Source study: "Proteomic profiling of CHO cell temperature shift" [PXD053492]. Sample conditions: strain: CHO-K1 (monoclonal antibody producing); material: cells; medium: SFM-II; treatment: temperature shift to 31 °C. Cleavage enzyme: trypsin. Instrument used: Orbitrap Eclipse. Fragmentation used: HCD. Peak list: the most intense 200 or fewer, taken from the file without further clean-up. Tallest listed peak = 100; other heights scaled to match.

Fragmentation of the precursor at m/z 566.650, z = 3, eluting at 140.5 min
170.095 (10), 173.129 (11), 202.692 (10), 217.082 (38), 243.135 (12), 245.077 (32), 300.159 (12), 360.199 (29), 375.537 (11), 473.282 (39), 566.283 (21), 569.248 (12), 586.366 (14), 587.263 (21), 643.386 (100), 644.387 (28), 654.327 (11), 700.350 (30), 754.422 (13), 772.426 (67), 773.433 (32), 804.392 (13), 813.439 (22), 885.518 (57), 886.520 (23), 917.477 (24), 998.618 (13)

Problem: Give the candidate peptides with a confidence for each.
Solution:
  DELTQLILEGLINAR, probability 0.99

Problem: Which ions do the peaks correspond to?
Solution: y6 = 643.386; y7 = 772.426; y8 = 885.518; y4 = 473.282; a2 = 217.082; b2 = 245.077; y7+i = 773.433; b6 = 700.350; y3 = 360.199; y6+i = 644.387; y8+i = 886.520; b7 = 813.439; b5 = 587.263; y5 = 586.366; y7-H2O = 754.422; y9 = 998.618; int EL = 243.135; b5-H2O = 569.248

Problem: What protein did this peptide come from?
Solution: COP9 signalosome complex subunit 1 (Gps1, A0A9J7JXS8), residues 441 to 455; the same sequence is also encoded elsewhere (other genes: 1).

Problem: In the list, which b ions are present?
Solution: b2, b5, b6 and b7.

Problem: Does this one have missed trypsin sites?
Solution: Zero missed sites.